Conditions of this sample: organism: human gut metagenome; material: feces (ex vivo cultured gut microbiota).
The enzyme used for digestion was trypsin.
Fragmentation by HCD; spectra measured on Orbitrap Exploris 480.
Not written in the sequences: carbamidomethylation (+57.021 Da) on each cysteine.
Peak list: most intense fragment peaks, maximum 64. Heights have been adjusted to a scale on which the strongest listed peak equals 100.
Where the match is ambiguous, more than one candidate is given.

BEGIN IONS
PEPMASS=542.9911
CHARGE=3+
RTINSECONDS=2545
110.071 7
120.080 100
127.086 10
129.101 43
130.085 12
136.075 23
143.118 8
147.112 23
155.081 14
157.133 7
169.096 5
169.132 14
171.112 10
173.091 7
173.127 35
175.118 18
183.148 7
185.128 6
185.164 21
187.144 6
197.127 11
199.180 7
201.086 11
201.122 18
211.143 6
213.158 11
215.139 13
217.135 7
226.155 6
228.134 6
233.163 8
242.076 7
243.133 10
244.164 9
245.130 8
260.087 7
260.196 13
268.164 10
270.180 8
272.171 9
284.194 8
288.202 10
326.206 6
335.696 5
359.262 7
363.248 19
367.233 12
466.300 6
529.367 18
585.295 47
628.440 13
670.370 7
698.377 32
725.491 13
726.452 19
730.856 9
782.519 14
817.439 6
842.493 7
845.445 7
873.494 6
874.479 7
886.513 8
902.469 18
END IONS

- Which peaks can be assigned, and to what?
  147.112 [y1 +K], 260.196 [y2 +I], 359.262 [y3 +V], 529.367 [y5 +AV], 628.440 [y6 +V], 725.491 [y7 +P], 363.248 [y7++], 782.519 [y8 +G], 171.112 [b2 +VA], 585.295 [b5 +REE], 698.377 [b6 +I], 845.445 [b7 +F], 902.469 [b8 +G], 129.101 [y1-H2O], 130.085 [y1-NH3], 143.118 [a2], 874.479 [a8], 127.086 [GP-CO internal], 155.081 [GP internal], 169.132 [PV-CO internal], 185.164 [VI-CO internal], 197.127 [PV internal], 213.158 [VI internal], 215.139 [EI-CO internal], 243.133 [EI internal], 268.164 [PVA internal], 270.180 [VAV internal], 367.233 [PVAV internal], 466.300 [PVAVV internal], 120.080 [immonium F]

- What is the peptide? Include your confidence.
  VAREEIFGPVAVVIK, 99%

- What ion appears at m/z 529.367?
  For m/z 529.367, the assignment is y5: the last 5 residues (AVVIK), charge 1+.

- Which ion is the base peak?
  m/z: 120.080 | Ion: immonium F | Description: the immonium ion of phenylalanine